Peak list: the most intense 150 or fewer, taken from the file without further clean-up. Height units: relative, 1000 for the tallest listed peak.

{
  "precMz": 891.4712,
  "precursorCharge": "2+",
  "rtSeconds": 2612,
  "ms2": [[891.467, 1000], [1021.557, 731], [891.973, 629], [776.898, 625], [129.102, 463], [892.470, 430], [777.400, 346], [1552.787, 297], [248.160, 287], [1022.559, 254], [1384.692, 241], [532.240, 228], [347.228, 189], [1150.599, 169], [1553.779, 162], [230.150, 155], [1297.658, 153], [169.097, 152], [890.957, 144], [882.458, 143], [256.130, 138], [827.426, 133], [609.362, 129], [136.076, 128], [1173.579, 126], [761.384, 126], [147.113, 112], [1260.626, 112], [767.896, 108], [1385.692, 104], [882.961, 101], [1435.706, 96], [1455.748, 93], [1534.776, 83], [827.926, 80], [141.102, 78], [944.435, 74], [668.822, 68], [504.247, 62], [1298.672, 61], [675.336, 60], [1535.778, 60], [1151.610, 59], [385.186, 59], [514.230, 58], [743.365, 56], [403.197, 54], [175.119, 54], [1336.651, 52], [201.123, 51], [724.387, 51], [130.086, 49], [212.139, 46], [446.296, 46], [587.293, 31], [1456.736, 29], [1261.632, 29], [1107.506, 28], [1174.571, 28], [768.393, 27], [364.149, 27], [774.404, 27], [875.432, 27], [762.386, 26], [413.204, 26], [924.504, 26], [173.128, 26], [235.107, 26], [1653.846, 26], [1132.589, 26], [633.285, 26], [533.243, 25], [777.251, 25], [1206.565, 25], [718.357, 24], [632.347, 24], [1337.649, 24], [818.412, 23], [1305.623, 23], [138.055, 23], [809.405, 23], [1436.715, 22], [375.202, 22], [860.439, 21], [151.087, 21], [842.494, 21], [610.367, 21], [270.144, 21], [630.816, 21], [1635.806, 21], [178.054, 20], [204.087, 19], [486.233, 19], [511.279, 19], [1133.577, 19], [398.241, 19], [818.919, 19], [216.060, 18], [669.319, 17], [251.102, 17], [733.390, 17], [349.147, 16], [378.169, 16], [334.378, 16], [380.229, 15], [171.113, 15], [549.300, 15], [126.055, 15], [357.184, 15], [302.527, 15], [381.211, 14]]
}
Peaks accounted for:
y1 +K	147.113
y2 +T	248.160
y3 +V	347.228
y4 +V	446.296
y5 +Y	609.362
y6 +D	724.387
y8 +SI	924.504
y9 +P	1021.557
y9++	511.279
y10 +E	1150.599
y11 +F	1297.658
y12 +S	1384.692
y13 +A	1455.748
y14 +P	1552.787
y14++	776.898
y15 +T	1653.846
y15++	827.426
b2 +KT	230.150
b4 +PA	398.241
b6 +SF	632.347
b7 +E	761.384
b11	1173.579
b11++	587.293
b12 +Y	1336.651
b12++	668.822
b13 +V	1435.706
b13++	718.357
b14 +V	1534.776
b14++	767.896
b15 +T	1635.806
b15++	818.412
y1-H2O	129.102
y1-NH3	130.086
y10-H2O	1132.589
y10-NH3	1133.577
b2-H2O	212.139
b4-H2O	380.229
b4-NH3	381.211
b7-H2O	743.365
b15-H2O++	809.405
a7	733.390
p-H2O++	882.458
p++	891.467
internal PA-CO	141.102
internal PA	169.097
internal SI-CO	173.128
internal SI	201.123
internal SF	235.107
internal PAS	256.130
internal TPA	270.144
internal SFE	364.149
internal DYV	378.169
internal PASF	403.197
internal PSID	413.204
internal PASFE	532.240
internal PSIDYV	675.336
imm Y	136.076
internal PASFE iso1	533.243
y5 iso1	610.367
b12++ iso1	669.319
b7 iso1	762.386
b14++ iso1	768.393
y14++ iso1	777.400
b15++ iso1	818.919
y15++ iso1	827.926
p-H2O++ iso1	882.961
p++ iso1	891.973
p++ iso2	892.470
y9 iso1	1022.559
y10 iso1	1151.610
y11 iso1	1298.672
b12 iso1	1337.649
y12 iso1	1385.692
b13 iso1	1436.715
b14 iso1	1535.778
y14 iso1	1553.779
Rank 1: KTPASFEPSIDYVVTK, 99%
Formula: C82H128N18O26; Theoretical neutral mass: 1780.9247 Da; Mass error: +1.8 ppm; Explained intensity: 89%; Backbone bonds with an ion: 14 of 15; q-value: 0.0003

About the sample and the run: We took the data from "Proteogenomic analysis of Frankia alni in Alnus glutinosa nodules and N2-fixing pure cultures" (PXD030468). Experimental condition: organism: Frankia alni; strain: ACN14a. The proteins underwent trypsin digestion. The mass spectrometer used for acquisition was Q Exactive HF.